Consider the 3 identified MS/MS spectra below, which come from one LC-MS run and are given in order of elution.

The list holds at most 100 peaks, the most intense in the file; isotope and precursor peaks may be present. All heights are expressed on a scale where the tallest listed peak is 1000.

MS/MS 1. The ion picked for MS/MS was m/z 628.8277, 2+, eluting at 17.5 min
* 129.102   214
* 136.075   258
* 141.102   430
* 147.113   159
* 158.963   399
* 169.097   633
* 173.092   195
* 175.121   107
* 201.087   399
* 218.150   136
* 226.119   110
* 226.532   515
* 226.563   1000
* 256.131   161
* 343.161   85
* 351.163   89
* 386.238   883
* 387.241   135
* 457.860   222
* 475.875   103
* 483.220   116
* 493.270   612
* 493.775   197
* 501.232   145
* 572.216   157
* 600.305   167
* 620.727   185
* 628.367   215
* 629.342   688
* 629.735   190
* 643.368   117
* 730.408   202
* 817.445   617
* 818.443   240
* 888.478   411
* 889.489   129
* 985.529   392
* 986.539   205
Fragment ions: 147.113 [y1] | 218.150 [y2] | 386.238 [y4] | 730.408 [y8] | 817.445 [y9] | 888.478 [y10] | 985.529 [y11] | 493.270 [y11++] | 201.087 [b2] | 129.102 [y1-H2O] | 351.163 [b4-H2O] | 173.092 [a2] | 141.102 [internal-AP-CO] | 169.097 [internal-AP] | 256.131 [internal-PAS] | 343.161 [internal-PASS] | 501.232 [internal-PASSSA] | 387.241 [y4 M+1] | 493.775 [y11++ M+1] | 818.443 [y9 M+1] | 986.539 [y11 M+1]
Putative peptide: EAAPASSSAVPAAK (99%)
Intensity explained: 58%
Cleavages seen: 8 of 13
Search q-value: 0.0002
Order taken from the database: E1-A2, S7-V10, P11-A12

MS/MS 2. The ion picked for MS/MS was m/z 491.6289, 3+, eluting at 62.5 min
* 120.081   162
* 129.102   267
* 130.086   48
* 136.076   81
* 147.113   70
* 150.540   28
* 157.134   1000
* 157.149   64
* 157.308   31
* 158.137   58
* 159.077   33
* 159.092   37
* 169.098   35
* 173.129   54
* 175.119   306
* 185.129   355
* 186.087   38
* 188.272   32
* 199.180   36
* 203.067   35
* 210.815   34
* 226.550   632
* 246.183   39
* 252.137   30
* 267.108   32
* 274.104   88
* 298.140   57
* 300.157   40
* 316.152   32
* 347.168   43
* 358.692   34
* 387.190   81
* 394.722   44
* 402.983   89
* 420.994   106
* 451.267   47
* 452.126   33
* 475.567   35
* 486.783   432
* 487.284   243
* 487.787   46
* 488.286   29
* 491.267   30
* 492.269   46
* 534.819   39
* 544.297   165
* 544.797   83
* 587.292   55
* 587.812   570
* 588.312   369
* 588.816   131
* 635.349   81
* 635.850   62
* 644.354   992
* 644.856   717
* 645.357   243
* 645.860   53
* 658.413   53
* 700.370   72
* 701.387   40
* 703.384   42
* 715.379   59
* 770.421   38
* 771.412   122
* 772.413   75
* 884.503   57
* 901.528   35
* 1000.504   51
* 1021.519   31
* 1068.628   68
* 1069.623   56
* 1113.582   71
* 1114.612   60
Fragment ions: 147.113 [y1] | 246.183 [y2] | 658.413 [y6] | 1068.628 [y10] | 534.819 [y10++] | 1114.612 [b10] | 129.102 [y1-H2O] | 130.086 [y1-NH3] | 136.076 [imm. Y] | 1069.623 [y10 M+1]
Putative peptide: IYKPAEIDALLVK (90%)
Intensity explained: 8%
Cleavages seen: 5 of 12
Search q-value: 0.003
Order taken from the database: I1-K3, P4-I7, D8-L10

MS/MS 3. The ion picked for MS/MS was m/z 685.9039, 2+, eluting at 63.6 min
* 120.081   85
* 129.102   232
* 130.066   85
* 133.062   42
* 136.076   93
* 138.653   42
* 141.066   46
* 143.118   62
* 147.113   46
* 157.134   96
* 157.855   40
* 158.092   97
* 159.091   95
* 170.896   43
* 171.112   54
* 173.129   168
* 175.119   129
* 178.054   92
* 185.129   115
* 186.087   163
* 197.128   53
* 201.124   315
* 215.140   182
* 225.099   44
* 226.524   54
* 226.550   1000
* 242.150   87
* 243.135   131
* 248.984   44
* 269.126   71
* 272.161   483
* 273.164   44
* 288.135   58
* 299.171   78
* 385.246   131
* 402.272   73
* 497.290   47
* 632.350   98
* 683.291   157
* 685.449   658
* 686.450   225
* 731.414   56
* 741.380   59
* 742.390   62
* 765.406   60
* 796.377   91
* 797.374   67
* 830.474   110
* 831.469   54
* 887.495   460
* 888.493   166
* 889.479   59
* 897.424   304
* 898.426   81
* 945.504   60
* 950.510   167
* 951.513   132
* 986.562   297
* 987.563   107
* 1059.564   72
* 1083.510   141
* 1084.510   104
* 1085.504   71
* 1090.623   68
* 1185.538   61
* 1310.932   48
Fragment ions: 147.113 [y1] | 402.272 [y4] | 830.474 [y10] | 887.495 [y11] | 986.562 [y12] | 201.124 [b2] | 272.161 [b3] | 385.246 [b4] | 129.102 [y1-H2O] | 173.129 [a2] | 242.150 [internal-GLA] | 299.171 [internal-GGLA] | 273.164 [b3 M+1] | 888.493 [y11 M+1] | 987.563 [y12 M+1]
Putative peptide: SIAIVGGGSGGLAALK (90%)
Intensity explained: 32%
Cleavages seen: 7 of 15
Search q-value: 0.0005
Order taken from the database: S1-I2, G7-L12, A13-L15
Likely interfering peptide: NATWTLSNFC[Carbamidomethyl]R, 2+, precursor 685.32. Ions: 175.119 [y1] | 186.087 [b2] | 683.291 [y5] | 796.377 [y6] | 897.424 [y7] | 1083.510 [y8]

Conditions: The sample derives from Fomitopsis pinicola. Peptides were produced with trypsin as the protease. MS/MS acquired on Orbitrap Exploris 480.